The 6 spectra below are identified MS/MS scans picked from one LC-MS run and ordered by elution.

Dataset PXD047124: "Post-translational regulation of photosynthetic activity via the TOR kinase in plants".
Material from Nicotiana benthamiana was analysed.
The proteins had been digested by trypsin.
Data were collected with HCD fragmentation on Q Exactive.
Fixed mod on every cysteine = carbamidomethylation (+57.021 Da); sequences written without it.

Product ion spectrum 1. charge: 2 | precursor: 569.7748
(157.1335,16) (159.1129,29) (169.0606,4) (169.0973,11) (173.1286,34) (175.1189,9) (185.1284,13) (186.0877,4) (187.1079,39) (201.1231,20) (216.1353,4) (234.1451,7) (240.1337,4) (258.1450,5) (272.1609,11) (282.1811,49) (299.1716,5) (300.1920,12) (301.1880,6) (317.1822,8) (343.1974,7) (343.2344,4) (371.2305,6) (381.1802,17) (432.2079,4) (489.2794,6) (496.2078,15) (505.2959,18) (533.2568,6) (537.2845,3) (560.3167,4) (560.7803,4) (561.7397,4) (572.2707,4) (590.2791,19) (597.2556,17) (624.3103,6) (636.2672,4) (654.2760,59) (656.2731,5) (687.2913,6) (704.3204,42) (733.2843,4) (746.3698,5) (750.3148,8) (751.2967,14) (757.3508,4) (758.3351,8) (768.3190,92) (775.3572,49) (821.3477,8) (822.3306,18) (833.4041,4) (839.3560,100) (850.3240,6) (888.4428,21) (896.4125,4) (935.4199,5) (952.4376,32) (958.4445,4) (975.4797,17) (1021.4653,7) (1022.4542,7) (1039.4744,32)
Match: VSLANGTDM[+15.9949]SK
Posterior probability: 0.99
Not ruled out: none in contention
Cleavages seen: 9 of 10
Measured neutral mass: 1137.535 Da
Fragment matches:
(157.1335,16)(internal-LA-CO) (159.1129,29)(a2) (169.0606,4)(?) (169.0973,11)(b2-H2O) (173.1286,34)(internal-SL-CO) (175.1189,9)(?) (185.1284,13)(internal-LA) (186.0877,4)(internal-AN) (187.1079,39)(b2) (201.1231,20)(internal-SL) (216.1353,4)(y2-H2O) (234.1451,7)(y2) (240.1337,4)(?) (258.1450,5)(?) (272.1609,11)(internal-SLA) (282.1811,49)(b3-H2O) (299.1716,5)(internal-LAN) (300.1920,12)(b3) (301.1880,6)(?) (317.1822,8)(y3-CH4SO) (343.1974,7)(?) (343.2344,4)(a4) (371.2305,6)(b4) (381.1802,17)(y3) (432.2079,4)(y4-CH4SO) (489.2794,6)(?) (496.2078,15)(y4) (505.2959,18)(?) (533.2568,6)(y5-CH4SO) (537.2845,3)(?) (560.3167,4)(?) (560.7803,4)(?) (561.7397,4)(?) (572.2707,4)(?) (590.2791,19)(y6-CH4SO) (597.2556,17)(y5) (624.3103,6)(?) (636.2672,4)(y6-H2O) (654.2760,59)(y6) (656.2731,5)(?) (687.2913,6)(?) (704.3204,42)(y7-CH4SO) (733.2843,4)(?) (746.3698,5)(?) (750.3148,8)(y7-H2O) (751.2967,14)(y7-NH3) (757.3508,4)(?) (758.3351,8)(?) (768.3190,92)(y7) (775.3572,49)(y8-CH4SO) (821.3477,8)(y8-H2O) (822.3306,18)(y8-NH3) (833.4041,4)(?) (839.3560,100)(y8) (850.3240,6)(?) (888.4428,21)(y9-CH4SO) (896.4125,4)(?) (935.4199,5)(y9-NH3) (952.4376,32)(y9) (958.4445,4)(?) (975.4797,17)(y10-CH4SO) (1021.4653,7)(y10-H2O) (1022.4542,7)(y10-NH3) (1039.4744,32)(y10)

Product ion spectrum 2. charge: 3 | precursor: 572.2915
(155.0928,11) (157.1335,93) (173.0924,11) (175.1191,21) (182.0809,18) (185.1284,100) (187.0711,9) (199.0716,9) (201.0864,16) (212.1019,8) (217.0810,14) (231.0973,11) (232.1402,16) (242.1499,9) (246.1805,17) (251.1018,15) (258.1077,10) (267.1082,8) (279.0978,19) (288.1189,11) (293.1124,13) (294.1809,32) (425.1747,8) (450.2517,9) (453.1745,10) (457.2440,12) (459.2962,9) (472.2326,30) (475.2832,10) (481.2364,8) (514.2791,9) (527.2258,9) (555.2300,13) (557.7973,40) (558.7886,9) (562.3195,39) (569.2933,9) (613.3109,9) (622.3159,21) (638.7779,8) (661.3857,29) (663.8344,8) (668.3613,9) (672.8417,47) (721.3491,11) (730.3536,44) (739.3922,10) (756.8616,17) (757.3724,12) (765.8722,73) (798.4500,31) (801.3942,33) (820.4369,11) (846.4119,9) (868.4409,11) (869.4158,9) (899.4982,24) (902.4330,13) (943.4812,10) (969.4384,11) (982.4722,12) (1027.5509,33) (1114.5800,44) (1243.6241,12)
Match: LAADTESGATHVSTQVK
Posterior probability: 0.99
Not ruled out: none in contention
Cleavages seen: 13 of 16
Measured neutral mass: 1713.853 Da
Fragment matches:
(155.0928,11)(?) (157.1335,93)(a2) (173.0924,11)(internal-AT) (175.1191,21)(?) (182.0809,18)(?) (185.1284,100)(b2) (187.0711,9)(internal-AD) (199.0716,9)(internal-DT-H2O) (201.0864,16)(?) (212.1019,8)(?) (217.0810,14)(internal-DT) (231.0973,11)(internal-TE) (232.1402,16)(?) (242.1499,9)(?) (246.1805,17)(y2) (251.1018,15)(?) (258.1077,10)(internal-AAD) (267.1082,8)(?) (279.0978,19)(?) (288.1189,11)(internal-ADT) (293.1124,13)(?) (294.1809,32)(?) (425.1747,8)(?) (450.2517,9)(y8++) (453.1745,10)(?) (457.2440,12)(?) (459.2962,9)(?) (472.2326,30)(?) (475.2832,10)(y4) (481.2364,8)(?) (514.2791,9)(y10++) (527.2258,9)(?) (555.2300,13)(?) (557.7973,40)(y11++) (558.7886,9)(?) (562.3195,39)(y5) (569.2933,9)(?) (613.3109,9)(y12-H2O++) (622.3159,21)(y12++) (638.7779,8)(?) (661.3857,29)(y6) (663.8344,8)(y13-H2O++) (668.3613,9)(?) (672.8417,47)(y13++) (721.3491,11)(y14-H2O++) (730.3536,44)(y14++) (739.3922,10)(?) (756.8616,17)(y15-H2O++) (757.3724,12)(?) (765.8722,73)(y15++) (798.4500,31)(y7) (801.3942,33)(y16++) (820.4369,11)(?) (846.4119,9)(?) (868.4409,11)(?) (869.4158,9)(?) (899.4982,24)(y8) (902.4330,13)(?) (943.4812,10)(?) (969.4384,11)(?) (982.4722,12)(?) (1027.5509,33)(y10) (1114.5800,44)(y11) (1243.6241,12)(y12)
Probable second peptide in the scan: YNEAVYSTAK [z=2] - y5 569.2933, y6 668.3613, y7 739.3922, y8 868.4409

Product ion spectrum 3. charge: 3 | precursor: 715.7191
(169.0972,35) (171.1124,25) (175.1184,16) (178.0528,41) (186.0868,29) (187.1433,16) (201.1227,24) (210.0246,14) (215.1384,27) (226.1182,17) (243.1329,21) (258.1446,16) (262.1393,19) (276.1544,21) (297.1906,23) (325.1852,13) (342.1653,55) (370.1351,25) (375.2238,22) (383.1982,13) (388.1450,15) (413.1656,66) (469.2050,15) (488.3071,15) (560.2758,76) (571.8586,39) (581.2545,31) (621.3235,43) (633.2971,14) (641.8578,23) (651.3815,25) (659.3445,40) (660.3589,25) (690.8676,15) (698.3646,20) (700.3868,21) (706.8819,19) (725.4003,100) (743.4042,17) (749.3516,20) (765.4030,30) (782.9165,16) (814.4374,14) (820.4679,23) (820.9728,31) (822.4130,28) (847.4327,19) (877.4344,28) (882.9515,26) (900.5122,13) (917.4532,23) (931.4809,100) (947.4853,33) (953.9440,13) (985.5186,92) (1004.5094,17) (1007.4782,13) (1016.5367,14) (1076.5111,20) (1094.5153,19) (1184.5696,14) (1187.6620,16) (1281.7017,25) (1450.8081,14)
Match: LGLPAEDPAPAKPSTPVVEEK
Posterior probability: 0.98
Not ruled out: none in contention
Cleavages seen: 11 of 20
Measured neutral mass: 2144.135 Da
Fragment matches:
(169.0972,35)(?) (171.1124,25)(b2) (175.1184,16)(?) (178.0528,41)(?) (186.0868,29)(?) (187.1433,16)(?) (201.1227,24)(?) (210.0246,14)(?) (215.1384,27)(?) (226.1182,17)(?) (243.1329,21)(?) (258.1446,16)(y2-H2O) (262.1393,19)(?) (276.1544,21)(y2) (297.1906,23)(internal-PAK) (325.1852,13)(?) (342.1653,55)(?) (370.1351,25)(?) (375.2238,22)(?) (383.1982,13)(?) (388.1450,15)(?) (413.1656,66)(internal-PAED) (469.2050,15)(?) (488.3071,15)(?) (560.2758,76)(?) (571.8586,39)(?) (581.2545,31)(internal-PAEDPA) (621.3235,43)(y18+++) (633.2971,14)(?) (641.8578,23)(?) (651.3815,25)(?) (659.3445,40)(?) (660.3589,25)(?) (690.8676,15)(?) (698.3646,20)(?) (700.3868,21)(y6) (706.8819,19)(?) (725.4003,100)(y14++) (743.4042,17)(?) (749.3516,20)(?) (765.4030,30)(?) (782.9165,16)(y15++) (814.4374,14)(?) (820.4679,23)(?) (820.9728,31)(?) (822.4130,28)(?) (847.4327,19)(y16++) (877.4344,28)(?) (882.9515,26)(y17++) (900.5122,13)(?) (917.4532,23)(?) (931.4809,100)(y18++) (947.4853,33)(?) (953.9440,13)(?) (985.5186,92)(y9) (1004.5094,17)(?) (1007.4782,13)(?) (1016.5367,14)(y20++) (1076.5111,20)(?) (1094.5153,19)(?) (1184.5696,14)(?) (1187.6620,16)(?) (1281.7017,25)(y12) (1450.8081,14)(?)

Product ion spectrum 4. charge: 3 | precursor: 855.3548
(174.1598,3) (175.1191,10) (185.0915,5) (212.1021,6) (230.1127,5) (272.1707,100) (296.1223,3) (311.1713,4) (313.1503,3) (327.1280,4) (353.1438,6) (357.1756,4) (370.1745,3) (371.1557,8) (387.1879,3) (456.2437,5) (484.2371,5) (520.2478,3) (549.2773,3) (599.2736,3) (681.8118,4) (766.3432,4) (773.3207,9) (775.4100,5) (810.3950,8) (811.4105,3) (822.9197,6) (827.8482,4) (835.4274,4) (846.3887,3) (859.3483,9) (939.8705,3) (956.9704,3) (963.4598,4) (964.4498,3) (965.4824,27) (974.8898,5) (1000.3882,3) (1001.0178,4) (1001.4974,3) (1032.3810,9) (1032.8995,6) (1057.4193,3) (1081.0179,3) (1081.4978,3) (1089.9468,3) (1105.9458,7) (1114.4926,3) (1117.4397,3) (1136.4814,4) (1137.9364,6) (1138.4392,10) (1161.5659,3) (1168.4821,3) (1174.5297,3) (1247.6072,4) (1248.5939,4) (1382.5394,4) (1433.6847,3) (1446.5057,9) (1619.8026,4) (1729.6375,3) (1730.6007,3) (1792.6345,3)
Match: QTTGIDACPADYVDHM[+15.9949]PCEDPR
Posterior probability: 0.90
Not ruled out: none in contention
Cleavages seen: 9 of 21
Measured neutral mass: 2563.043 Da
Fragment matches:
(174.1598,3)(?) (175.1191,10)(y1) (185.0915,5)(?) (212.1021,6)(b2-H2O) (230.1127,5)(b2) (272.1707,100)(y2) (296.1223,3)(?) (311.1713,4)(?) (313.1503,3)(b3-H2O) (327.1280,4)(?) (353.1438,6)(?) (357.1756,4)(internal-GIDA) (370.1745,3)(b4-H2O) (371.1557,8)(b4-NH3) (387.1879,3)(internal-TGID) (456.2437,5)(?) (484.2371,5)(b5-NH3) (520.2478,3)(?) (549.2773,3)(?) (599.2736,3)(b6-NH3) (681.8118,4)(?) (766.3432,4)(?) (773.3207,9)(y6) (775.4100,5)(?) (810.3950,8)(?) (811.4105,3)(?) (822.9197,6)(?) (827.8482,4)(?) (835.4274,4)(?) (846.3887,3)(?) (859.3483,9)(y14++) (939.8705,3)(?) (956.9704,3)(?) (963.4598,4)(?) (964.4498,3)(?) (965.4824,27)(?) (974.8898,5)(y16++) (1000.3882,3)(?) (1001.0178,4)(?) (1001.4974,3)(?) (1032.3810,9)(y17++) (1032.8995,6)(?) (1057.4193,3)(y8) (1081.0179,3)(?) (1081.4978,3)(?) (1089.9468,3)(?) (1105.9458,7)(?) (1114.4926,3)(?) (1117.4397,3)(y19++) (1136.4814,4)(?) (1137.9364,6)(b20-H2O++) (1138.4392,10)(b20-NH3++) (1161.5659,3)(?) (1168.4821,3)(?) (1174.5297,3)(?) (1247.6072,4)(?) (1248.5939,4)(?) (1382.5394,4)(?) (1433.6847,3)(?) (1446.5057,9)(?) (1619.8026,4)(?) (1729.6375,3)(?) (1730.6007,3)(?) (1792.6345,3)(?)

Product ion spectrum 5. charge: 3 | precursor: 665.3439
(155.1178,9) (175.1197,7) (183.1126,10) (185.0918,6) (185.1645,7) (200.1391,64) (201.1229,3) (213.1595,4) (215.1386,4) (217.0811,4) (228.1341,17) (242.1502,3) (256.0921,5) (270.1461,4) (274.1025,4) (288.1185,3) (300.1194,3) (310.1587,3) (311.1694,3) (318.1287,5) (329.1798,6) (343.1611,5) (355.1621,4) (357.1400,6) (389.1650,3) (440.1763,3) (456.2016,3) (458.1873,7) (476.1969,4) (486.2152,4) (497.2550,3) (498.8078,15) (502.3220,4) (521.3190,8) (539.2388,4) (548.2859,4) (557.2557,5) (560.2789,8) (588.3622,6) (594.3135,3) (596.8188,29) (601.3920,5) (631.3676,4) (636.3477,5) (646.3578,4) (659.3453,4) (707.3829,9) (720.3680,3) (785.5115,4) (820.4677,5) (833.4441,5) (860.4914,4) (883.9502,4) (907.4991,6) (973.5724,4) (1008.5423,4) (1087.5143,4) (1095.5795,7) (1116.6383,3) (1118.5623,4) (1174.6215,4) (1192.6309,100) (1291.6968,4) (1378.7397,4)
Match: NITTDASVPSTSLADAFKR
Posterior probability: 0.99
Not ruled out: none in contention
Cleavages seen: 13 of 18
Measured neutral mass: 1993.010 Da
Fragment matches:
(155.1178,9)(?) (175.1197,7)(y1) (183.1126,10)(internal-SL-H2O) (185.0918,6)(internal-PS) (185.1645,7)(?) (200.1391,64)(a2) (201.1229,3)(internal-SL) (213.1595,4)(?) (215.1386,4)(internal-IT) (217.0811,4)(internal-TD) (228.1341,17)(b2) (242.1502,3)(?) (256.0921,5)(internal-DAS-H2O) (270.1461,4)(?) (274.1025,4)(internal-DAS) (288.1185,3)(internal-TDA) (300.1194,3)(internal-TTD-H2O) (310.1587,3)(y5-NH3++) (311.1694,3)(b3-H2O) (318.1287,5)(internal-TTD) (329.1798,6)(b3) (343.1611,5)(?) (355.1621,4)(?) (357.1400,6)(?) (389.1650,3)(internal-TTDA) (440.1763,3)(?) (456.2016,3)(?) (458.1873,7)(?) (476.1969,4)(?) (486.2152,4)(?) (497.2550,3)(?) (498.8078,15)(?) (502.3220,4)(?) (521.3190,8)(y4) (539.2388,4)(?) (548.2859,4)(y10++) (557.2557,5)(?) (560.2789,8)(?) (588.3622,6)(?) (594.3135,3)(?) (596.8188,29)(y11++) (601.3920,5)(?) (631.3676,4)(?) (636.3477,5)(y5) (646.3578,4)(y12++) (659.3453,4)(p-H2O+++) (707.3829,9)(y6) (720.3680,3)(?) (785.5115,4)(?) (820.4677,5)(y7) (833.4441,5)(?) (860.4914,4)(?) (883.9502,4)(y17++) (907.4991,6)(y8) (973.5724,4)(?) (1008.5423,4)(y9) (1087.5143,4)(b11) (1095.5795,7)(y10) (1116.6383,3)(?) (1118.5623,4)(?) (1174.6215,4)(y11-H2O) (1192.6309,100)(y11) (1291.6968,4)(y12) (1378.7397,4)(y13)

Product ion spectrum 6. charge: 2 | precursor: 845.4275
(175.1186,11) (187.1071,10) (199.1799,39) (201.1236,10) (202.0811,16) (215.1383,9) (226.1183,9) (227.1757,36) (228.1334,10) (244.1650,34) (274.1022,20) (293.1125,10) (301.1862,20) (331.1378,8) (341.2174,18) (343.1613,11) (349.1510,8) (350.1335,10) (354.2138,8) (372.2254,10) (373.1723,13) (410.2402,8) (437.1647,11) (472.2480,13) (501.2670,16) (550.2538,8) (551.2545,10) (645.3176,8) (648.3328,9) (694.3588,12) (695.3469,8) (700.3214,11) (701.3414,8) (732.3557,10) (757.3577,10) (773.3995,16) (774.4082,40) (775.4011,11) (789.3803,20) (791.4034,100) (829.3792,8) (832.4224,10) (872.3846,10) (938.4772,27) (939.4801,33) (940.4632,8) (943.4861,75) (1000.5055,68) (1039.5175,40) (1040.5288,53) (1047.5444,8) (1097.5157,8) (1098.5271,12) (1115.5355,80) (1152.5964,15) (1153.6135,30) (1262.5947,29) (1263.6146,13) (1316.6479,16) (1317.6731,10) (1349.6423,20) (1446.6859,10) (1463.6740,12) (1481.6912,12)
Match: LLNSFDGPPTFEQPK
Posterior probability: 0.99
Not ruled out: none in contention
Cleavages seen: 10 of 14
Measured neutral mass: 1688.840 Da
Fragment matches:
(175.1186,11)(?) (187.1071,10)(?) (199.1799,39)(a2) (201.1236,10)(?) (202.0811,16)(internal-NS) (215.1383,9)(?) (226.1183,9)(internal-QP) (227.1757,36)(b2) (228.1334,10)(internal-LN) (244.1650,34)(y2) (274.1022,20)(?) (293.1125,10)(?) (301.1862,20)(?) (331.1378,8)(internal-NSF-H2O) (341.2174,18)(b3) (343.1613,11)(?) (349.1510,8)(internal-NSF) (350.1335,10)(internal-SFD) (354.2138,8)(y3-H2O) (372.2254,10)(y3) (373.1723,13)(?) (410.2402,8)(b4-H2O) (437.1647,11)(?) (472.2480,13)(y8++) (501.2670,16)(y4) (550.2538,8)(?) (551.2545,10)(?) (645.3176,8)(?) (648.3328,9)(y5) (694.3588,12)(?) (695.3469,8)(?) (700.3214,11)(?) (701.3414,8)(?) (732.3557,10)(?) (757.3577,10)(?) (773.3995,16)(?) (774.4082,40)(?) (775.4011,11)(?) (789.3803,20)(?) (791.4034,100)(?) (829.3792,8)(?) (832.4224,10)(?) (872.3846,10)(?) (938.4772,27)(?) (939.4801,33)(?) (940.4632,8)(?) (943.4861,75)(y8) (1000.5055,68)(y9) (1039.5175,40)(?) (1040.5288,53)(?) (1047.5444,8)(?) (1097.5157,8)(y10-H2O) (1098.5271,12)(?) (1115.5355,80)(y10) (1152.5964,15)(?) (1153.6135,30)(?) (1262.5947,29)(y11) (1263.6146,13)(?) (1316.6479,16)(?) (1317.6731,10)(?) (1349.6423,20)(y12) (1446.6859,10)(b13) (1463.6740,12)(y13) (1481.6912,12)(?)
Probable second peptide in the scan: VSGEYLTFPGGGTQFK [z=2] - b2 187.1071, b4 373.1723, y8 791.4034, y9 938.4772, y10 1039.5175, y11 1152.5964